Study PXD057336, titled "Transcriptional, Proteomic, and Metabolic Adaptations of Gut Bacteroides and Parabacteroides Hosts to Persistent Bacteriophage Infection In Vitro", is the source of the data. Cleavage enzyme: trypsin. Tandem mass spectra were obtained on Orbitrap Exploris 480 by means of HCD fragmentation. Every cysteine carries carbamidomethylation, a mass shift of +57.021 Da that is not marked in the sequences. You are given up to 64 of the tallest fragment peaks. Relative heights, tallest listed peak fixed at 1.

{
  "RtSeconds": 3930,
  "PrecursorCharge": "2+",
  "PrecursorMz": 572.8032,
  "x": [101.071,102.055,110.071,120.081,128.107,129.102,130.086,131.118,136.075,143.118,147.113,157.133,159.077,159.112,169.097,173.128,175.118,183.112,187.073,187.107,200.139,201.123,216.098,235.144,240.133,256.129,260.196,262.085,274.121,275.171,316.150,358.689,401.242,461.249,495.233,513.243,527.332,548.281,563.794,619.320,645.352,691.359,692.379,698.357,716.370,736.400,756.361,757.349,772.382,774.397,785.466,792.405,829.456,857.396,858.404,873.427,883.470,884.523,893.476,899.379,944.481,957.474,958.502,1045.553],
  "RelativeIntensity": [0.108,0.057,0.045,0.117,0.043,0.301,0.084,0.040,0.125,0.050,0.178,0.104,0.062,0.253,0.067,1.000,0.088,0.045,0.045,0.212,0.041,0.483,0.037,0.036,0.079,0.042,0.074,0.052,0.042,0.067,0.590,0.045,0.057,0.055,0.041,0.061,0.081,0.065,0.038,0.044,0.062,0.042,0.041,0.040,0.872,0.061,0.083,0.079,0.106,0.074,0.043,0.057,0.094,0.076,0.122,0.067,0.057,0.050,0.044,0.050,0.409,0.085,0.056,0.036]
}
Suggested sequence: TVDIPASWAGK, 0.99
Modified residues: none
Formula: C52H81N13O16
Calculated mass: 1143.5924 Da
Precursor mass error: -0.5 ppm
Backbone bonds with an ion: 8 of 10
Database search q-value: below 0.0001
Precursor neutral mass: 1143.592 Da
Ions assigned: 147.113 (y1) | 275.171 (y3) | 461.249 (y4) | 548.281 (y5) | 619.320 (y6) | 716.370 (y7) | 358.689 (y7^2+) | 829.456 (y8) | 944.481 (y9) | 201.123 (b2) | 316.150 (b3) | 129.102 (y1-H2O) | 130.086 (y1-NH3) | 187.107 (y2-NH3) | 698.357 (y7-H2O) | 183.112 (b2-H2O) | 173.128 (a2) | 563.794 (precursor-H2O^2+) | 159.077 (int. AS) | 169.097 (int. PA) | 256.129 (int. PAS) | 513.243 (int. PASWA)